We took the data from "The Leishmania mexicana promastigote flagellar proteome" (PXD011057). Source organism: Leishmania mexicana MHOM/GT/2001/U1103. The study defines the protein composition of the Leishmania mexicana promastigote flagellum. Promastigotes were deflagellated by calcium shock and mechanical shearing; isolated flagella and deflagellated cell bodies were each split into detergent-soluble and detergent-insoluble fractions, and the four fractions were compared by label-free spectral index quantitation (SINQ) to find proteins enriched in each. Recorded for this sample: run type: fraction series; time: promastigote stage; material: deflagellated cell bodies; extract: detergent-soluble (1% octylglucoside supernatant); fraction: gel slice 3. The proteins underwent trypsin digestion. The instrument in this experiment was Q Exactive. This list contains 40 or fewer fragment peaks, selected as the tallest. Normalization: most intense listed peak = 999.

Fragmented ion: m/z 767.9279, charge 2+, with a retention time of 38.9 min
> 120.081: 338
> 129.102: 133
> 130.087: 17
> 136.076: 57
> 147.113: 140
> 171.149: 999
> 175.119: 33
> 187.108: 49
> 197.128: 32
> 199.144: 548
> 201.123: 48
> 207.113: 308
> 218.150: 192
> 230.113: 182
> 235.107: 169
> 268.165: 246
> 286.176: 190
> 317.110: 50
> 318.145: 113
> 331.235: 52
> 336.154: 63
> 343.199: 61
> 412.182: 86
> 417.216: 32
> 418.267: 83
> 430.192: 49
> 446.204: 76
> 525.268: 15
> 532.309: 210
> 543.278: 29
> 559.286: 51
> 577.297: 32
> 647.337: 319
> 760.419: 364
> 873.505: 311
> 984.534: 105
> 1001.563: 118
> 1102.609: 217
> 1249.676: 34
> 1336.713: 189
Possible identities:
- VVSFTQLIDNSIAK (confidence 0.99)
Modifications: none
Monoisotopic mass: 1533.8403 Da
Precursor mass error: +0.6 ppm
Explained intensity: 93%
Cleavages seen: 12 of 13
Precursor neutral mass: 1533.841 Da
Residues whose order the peaks leave open: none
Fragment matches:
mz,ion
120.081,F immonium
129.102,y1-H2O
130.087,y1-NH3
147.113,y1
171.149,a2
187.108,VS internal
199.144,b2
201.123,y2-NH3
207.113,SF-CO internal
218.150,y2
230.113,TQ internal
235.107,SF internal
268.165,b3-H2O
286.176,b3
317.110,DNS internal
318.145,SFT-H2O internal
331.235,y3
336.154,SFT internal
343.199,TQL internal
418.267,y4
430.192,IDNS internal
532.309,y5
647.337,y6
760.419,y7
873.505,y8
984.534,y9-NH3
1001.563,y9
1102.609,y10
1249.676,y11
1336.713,y12